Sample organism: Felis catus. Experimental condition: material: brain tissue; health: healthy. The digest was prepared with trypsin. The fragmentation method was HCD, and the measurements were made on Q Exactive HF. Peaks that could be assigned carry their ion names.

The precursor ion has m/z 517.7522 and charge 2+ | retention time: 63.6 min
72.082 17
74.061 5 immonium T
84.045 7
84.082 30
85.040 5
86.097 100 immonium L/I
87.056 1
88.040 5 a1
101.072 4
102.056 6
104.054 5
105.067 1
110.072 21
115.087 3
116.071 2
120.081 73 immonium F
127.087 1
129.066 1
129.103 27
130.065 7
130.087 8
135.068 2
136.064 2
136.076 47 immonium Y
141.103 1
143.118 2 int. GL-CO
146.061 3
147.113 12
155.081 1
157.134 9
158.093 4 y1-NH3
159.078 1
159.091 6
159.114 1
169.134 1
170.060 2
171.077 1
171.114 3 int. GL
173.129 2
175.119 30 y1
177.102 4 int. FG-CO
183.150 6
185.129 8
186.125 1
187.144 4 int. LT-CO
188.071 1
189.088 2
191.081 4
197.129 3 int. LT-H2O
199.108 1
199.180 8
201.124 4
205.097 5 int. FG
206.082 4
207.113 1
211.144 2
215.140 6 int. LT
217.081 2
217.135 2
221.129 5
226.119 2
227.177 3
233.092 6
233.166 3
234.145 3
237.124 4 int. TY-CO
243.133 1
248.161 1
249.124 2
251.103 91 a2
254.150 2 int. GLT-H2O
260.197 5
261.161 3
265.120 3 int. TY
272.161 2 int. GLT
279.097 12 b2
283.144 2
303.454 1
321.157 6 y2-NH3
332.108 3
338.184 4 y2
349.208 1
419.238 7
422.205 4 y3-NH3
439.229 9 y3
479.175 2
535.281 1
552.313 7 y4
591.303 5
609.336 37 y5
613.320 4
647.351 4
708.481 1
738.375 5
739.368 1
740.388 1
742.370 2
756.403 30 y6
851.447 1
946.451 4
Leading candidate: DYFGLTYR
Estimated probability: 99%
Share of listed intensity explained: 61%
Cleavages seen: 6 of 7
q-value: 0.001
From protein: FERM domain-containing protein (EPB41L3, A0ABI7W948)
Protein positions: 172-179
Neutral mass: 1033.490 Da
Residues the ladder does not order: D1-Y2